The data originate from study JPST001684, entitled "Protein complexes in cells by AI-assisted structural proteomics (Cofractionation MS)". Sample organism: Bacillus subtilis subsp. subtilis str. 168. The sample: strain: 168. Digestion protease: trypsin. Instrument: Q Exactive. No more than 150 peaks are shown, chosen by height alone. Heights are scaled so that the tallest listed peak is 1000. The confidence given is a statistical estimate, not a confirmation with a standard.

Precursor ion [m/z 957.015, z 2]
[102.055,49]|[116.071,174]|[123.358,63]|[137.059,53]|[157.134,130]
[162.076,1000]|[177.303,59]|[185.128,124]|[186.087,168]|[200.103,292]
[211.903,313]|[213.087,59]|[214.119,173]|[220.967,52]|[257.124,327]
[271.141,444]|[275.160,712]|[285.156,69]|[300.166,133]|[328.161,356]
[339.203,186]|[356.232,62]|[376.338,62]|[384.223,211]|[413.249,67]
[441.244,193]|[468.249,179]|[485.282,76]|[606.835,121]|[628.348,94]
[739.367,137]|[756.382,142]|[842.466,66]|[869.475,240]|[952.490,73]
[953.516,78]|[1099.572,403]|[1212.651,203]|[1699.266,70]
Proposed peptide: QAAITQE[Methyl]ITEIVGGAAALE[Methyl] 0.85
PTMs: methylation on E7 and methylation on E19; Monoisotopic mass: 1912.0153 Da; Explained intensity: 68%; Backbone bonds with an ion: 9 of 18; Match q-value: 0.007; Protein: ATP synthase gamma chain (atpG, P37810); Taxon: Bacillus subtilis; Neutral mass: 1912.015 Da; Residues the ladder does not order: Q1-A2, T5-E7, T9-E10, V12-A17
Marked peaks: y_1 = 162.076; y_2 = 275.160; b_3 = 271.141; b_10 = 1099.572; GGAA internal = 257.124; b_2 = 200.103; b_8 = 869.475; b_4 = 384.223; b_11 = 1212.651; b_5-NH3 = 468.249; VGG internal = 214.119; GGA internal = 186.087; b_7 = 756.382; b_7-NH3 = 739.367; AI-CO internal = 157.134; AI internal = 185.128; VGGA internal = 285.156; a_4 = 356.232; imm E = 102.055